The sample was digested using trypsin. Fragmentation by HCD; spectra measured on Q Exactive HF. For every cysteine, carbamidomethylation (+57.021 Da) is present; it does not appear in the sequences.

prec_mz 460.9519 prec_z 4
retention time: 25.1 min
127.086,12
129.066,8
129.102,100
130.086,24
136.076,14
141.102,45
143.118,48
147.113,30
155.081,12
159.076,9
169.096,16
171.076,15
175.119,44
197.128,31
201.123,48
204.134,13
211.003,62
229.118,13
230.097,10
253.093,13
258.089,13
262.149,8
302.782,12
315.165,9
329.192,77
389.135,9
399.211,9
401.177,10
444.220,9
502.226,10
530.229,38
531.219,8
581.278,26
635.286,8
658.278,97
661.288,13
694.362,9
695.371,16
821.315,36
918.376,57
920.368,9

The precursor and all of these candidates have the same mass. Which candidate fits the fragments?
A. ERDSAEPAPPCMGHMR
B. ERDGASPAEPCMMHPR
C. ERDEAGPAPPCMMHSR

It is C, ERDEAGPAPPCMMHSR. The number of matched b and y ions is 2 for A, 2 for B and 9 for C.

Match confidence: confident, 99%
Labelled peaks: 175.119 y1+; 262.149 y2+; 399.211 y3+; 401.177 b3+; 502.226 b10-NH3++; 530.229 b4+; 658.278 b6+; 661.288 y5+; 821.315 y6+; 918.376 y7+